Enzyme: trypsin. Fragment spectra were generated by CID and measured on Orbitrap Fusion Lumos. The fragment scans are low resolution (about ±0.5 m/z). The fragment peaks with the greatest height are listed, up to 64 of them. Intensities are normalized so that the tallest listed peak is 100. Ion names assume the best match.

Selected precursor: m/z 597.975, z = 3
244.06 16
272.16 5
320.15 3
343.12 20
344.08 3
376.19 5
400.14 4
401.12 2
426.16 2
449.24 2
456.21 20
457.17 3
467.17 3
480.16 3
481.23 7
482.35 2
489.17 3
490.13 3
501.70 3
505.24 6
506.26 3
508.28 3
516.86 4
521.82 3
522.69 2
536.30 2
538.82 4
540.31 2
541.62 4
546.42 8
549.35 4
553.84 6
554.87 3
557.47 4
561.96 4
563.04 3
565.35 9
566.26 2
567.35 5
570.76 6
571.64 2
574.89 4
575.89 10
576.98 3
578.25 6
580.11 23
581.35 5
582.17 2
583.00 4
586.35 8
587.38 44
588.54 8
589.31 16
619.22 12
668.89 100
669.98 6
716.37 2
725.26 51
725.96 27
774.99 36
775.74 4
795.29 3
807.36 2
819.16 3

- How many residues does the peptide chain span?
  Its length is 13 residues.

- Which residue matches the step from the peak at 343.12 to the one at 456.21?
  The interval measures 113.09 and matches leucine or isoleucine (L/I), residue mass 113.08.

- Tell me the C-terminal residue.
  Residue: lysine (K).

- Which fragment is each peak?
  {"y1": 376.19, "y6 2+": 481.23, "y9 2+": 668.89, "y10 2+": 725.26, "y11 2+": 774.99, "b2": 244.06, "b3": 343.12, "b4": 456.21, "y8 2+ or b10 2+": 587.38, "b5 or y3": 619.22, "b4 13C": 457.17}

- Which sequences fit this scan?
  DQVIYPDGREDQK[TMT6plex]
Posterior probability: 99%
Close rivals: nothing close

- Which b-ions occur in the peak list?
  b2, b3 and b4.

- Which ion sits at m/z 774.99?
  m/z 774.99 is due to y11 2+, that is, the last 11 residues (VIYPDGREDQK), charge 2+.

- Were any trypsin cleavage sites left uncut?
  1, namely after R9.